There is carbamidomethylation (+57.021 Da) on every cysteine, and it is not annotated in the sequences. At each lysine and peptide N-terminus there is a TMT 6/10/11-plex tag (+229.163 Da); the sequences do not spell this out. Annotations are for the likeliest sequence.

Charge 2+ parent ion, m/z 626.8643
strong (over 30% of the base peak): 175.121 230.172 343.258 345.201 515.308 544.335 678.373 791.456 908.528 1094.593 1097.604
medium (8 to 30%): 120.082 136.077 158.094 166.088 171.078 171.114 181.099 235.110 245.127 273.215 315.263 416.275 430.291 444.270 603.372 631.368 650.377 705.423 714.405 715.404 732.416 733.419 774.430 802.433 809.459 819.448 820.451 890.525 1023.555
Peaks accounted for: 175.12 (y1 +R), 809.46 (y7), 908.53 (y8 +V), 345.20 (b1 +D), 444.27 (b2 +V), 515.31 (b3 +A), 678.37 (b4 +Y), 791.46 (b5 +L), 890.53 (b6 +V), 158.09 (y1-NH3), 245.13 (y2-NH3), 416.28 (a2), 650.38 (a4), 171.11 (internal VA), 235.11 (internal AY), 136.08 (immonium Y), 230.17 (intact tag)
Best hit: DVAYLVTSR
How sure: secure
PTMs: only the fixed ones | Elemental formula: C53[13C]4H94N13[15N]O17 | Explained intensity: 54% | Bonds covered: 7 of 8 | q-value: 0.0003 | Protein match: Electron transfer flavoprotein alpha/beta-subunit (Dhaf_2861, B8FXG5) | Residues: 194-202 | Residues the ladder does not order: T7-S8

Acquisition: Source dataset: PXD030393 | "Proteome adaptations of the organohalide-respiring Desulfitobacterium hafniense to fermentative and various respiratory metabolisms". organism=Desulfitobacterium hafniense DCB-2. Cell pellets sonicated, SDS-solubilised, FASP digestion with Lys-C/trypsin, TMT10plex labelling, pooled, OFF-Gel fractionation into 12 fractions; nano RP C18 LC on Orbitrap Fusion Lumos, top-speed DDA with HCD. Sample conditions: strain: DCB-2; material: cells; extract: OFF-Gel peptide fraction; fraction: 05. Digest: trypsin. The measurements used Orbitrap Fusion Lumos as the mass spectrometer and HCD for fragmentation.